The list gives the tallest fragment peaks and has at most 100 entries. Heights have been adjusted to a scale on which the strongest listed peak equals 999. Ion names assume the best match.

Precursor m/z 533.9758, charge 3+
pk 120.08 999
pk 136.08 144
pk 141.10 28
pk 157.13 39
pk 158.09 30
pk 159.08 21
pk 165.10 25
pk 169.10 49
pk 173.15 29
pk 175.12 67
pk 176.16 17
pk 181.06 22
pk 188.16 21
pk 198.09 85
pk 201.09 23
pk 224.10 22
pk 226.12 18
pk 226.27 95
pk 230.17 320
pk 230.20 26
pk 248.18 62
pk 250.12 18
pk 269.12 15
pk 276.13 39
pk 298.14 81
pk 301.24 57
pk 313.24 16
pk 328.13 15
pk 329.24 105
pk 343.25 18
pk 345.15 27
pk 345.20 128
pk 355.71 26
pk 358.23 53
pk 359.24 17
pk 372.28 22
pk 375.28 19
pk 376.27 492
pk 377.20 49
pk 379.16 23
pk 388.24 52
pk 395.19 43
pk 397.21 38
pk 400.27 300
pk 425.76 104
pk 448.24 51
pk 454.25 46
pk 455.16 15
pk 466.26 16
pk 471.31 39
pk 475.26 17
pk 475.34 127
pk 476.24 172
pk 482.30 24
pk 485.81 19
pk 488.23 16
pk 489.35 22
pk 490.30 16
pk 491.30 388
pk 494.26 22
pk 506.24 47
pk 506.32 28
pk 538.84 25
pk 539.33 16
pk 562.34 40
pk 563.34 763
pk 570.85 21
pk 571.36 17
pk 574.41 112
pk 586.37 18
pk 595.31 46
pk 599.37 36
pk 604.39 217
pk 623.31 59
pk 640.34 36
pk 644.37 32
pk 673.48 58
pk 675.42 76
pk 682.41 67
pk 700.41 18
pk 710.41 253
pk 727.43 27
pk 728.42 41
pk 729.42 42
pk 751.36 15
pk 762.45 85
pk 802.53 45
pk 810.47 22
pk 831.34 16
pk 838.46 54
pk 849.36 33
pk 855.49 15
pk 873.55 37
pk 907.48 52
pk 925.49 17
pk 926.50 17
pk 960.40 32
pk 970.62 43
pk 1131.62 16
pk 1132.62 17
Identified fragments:
- y1, 376.27
- y2, 491.30
- y3, 604.39
- y4, 675.42
- y5, 762.45
- b1, 329.24
- b2, 400.27
- b3, 563.34
- b4, 710.41
- b5, 838.46
- b6, 925.49
- y3-H2O, 586.37
- b6-H2O, 907.48
- a1, 301.24
- a2, 372.28
- a4, 682.41
- a5, 810.47
- SA internal, 159.08
- FQ internal, 276.13
- imm F, 120.08
- imm Y, 136.08
- intact tag, 230.17
- b6 iso1, 926.50
Likeliest peptide: [TMT6plex]-VAYFQSALDK[TMT6plex] 99%
Elemental formula: C69[13C]8H120N14[15N]2O20
Theoretical neutral mass: 1598.9074 Da
Mass error: -1.1 ppm
Explained intensity: 60%
Protein: Tyrosine-protein phosphatase non-receptor type 23 (PTPN23, Q9H3S7)
Position in protein: 270-279
Species: Homo sapiens

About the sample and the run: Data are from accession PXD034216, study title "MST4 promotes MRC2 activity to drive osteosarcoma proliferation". The sample analysed here came from Homo sapiens. Sample details: strain: SaOS-2; material: osteosarcoma cells; tmt mix: MST4 overexpression and empty vector control, three replicates each. Cleaved with trypsin. For these measurements the instrument was Orbitrap Fusion and fragmentation was done by HCD.